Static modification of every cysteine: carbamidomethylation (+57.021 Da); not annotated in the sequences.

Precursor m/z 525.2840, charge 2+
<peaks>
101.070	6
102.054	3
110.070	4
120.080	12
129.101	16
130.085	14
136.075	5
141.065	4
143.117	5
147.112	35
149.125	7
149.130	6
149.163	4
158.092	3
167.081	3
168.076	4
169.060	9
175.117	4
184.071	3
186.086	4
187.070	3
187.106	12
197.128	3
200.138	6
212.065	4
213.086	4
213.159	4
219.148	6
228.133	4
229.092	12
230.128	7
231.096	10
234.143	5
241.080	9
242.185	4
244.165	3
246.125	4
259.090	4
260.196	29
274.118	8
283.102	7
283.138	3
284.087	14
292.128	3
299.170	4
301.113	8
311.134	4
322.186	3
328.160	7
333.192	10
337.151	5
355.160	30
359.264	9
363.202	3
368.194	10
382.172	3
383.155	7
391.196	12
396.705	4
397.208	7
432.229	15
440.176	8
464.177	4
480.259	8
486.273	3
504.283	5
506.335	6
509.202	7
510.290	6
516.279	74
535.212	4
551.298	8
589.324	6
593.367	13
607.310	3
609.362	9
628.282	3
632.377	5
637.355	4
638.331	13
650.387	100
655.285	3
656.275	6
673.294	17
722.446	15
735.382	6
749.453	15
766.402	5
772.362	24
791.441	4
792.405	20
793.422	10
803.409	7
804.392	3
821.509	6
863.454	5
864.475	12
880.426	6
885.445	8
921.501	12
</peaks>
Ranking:
* QGDVGSFVLK (0.99)
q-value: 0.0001
Taxon: Homo sapiens
Neutral mass: 1048.553 Da
Specificity: one end was not made by the enzyme
Order not shown by the fragments: none
Peaks accounted for: 101.070 is a1 | 120.080 is imm F | 129.101 is y1-H2O | 130.085 is y1-NH3 | 147.112 is y1 | 158.092 is a2 | 168.076 is b2-H2O | 169.060 is b2-NH3 | 186.086 is b2 | 213.159 is int(VL) | 242.185 is y2-H2O | 260.196 is y2 | 274.118 is int(GSF-H2O) | 283.102 is b3-H2O | 284.087 is b3-NH3 | 292.128 is int(GSF) | 301.113 is b3 | 359.264 is y3 | 382.172 is b4-H2O | 383.155 is b4-NH3 | 391.196 is int(VGSF) | 440.176 is b5-NH3 | 506.335 is y4 | 516.279 is parent-H2O^2+ | 593.367 is y5 | 632.377 is y6-H2O | 650.387 is y6 | 673.294 is b7-H2O | 749.453 is y7 | 772.362 is b8-H2O | 864.475 is y8 | 885.445 is b9-H2O | 921.501 is y9

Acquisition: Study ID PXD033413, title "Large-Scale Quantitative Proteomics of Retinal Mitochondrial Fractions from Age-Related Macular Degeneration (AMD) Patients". The sample comes from Homo sapiens. Sample details: material: retinal pigment epithelium, organelle-enriched fraction; clinical group: early AMD (Minnesota Grading System stage 2). The protease here was trypsin. MS/MS acquired on Orbitrap Fusion Lumos.